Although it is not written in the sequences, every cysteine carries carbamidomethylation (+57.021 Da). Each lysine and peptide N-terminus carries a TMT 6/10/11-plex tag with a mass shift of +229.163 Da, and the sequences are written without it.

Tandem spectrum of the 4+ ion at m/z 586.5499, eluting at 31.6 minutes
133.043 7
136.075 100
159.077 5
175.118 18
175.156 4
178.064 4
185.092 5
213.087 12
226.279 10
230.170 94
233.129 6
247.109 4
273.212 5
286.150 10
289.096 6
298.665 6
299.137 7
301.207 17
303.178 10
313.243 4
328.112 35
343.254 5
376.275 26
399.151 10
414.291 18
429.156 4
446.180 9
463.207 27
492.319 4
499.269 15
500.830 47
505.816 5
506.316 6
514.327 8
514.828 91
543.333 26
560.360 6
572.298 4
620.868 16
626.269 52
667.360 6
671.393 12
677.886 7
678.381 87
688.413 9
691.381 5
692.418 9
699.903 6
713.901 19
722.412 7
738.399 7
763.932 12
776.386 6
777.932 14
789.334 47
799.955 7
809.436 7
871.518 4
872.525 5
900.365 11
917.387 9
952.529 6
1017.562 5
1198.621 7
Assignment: ALEQKPDDAQYYCQR [secure]
PTMs: only the fixed ones; Molecular formula: C96[13C]8H161N25[15N]2O32S; Matched intensity: 73%; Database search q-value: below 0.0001
Annotation: 133.043 Imm-C(cam), 136.075 Imm-Y, 175.118 y(1), 185.092 internal-PD-CO, 213.087 internal-PD, 230.170 intact tag, 273.212 a(1), 286.150 y(2)-NH3, 289.096 internal-CQ, 301.207 b(1), 303.178 y(2), 328.112 internal-PDD, 399.151 internal-PDDA, 414.291 b(2), 446.180 y(3)-NH3, 463.207 y(3), 506.316 b(5)-NH3^2, 514.828 b(5)^2, 543.333 b(3), 620.868 b(7)^2, 626.269 y(4), 671.393 b(4), 678.381 b(8)^2, 713.901 b(9)^2, 777.932 b(10)^2, 789.334 y(5), 900.365 y(6)-NH3, 917.387 y(6)

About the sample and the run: The sample comes from Homo sapiens. Sample conditions: strain: SaOS-2; material: osteosarcoma cells; tmt mix: MST4 overexpression and empty vector control, three replicates each. Protease used: trypsin. The instrument in this experiment was Orbitrap Fusion; ions were fragmented by HCD.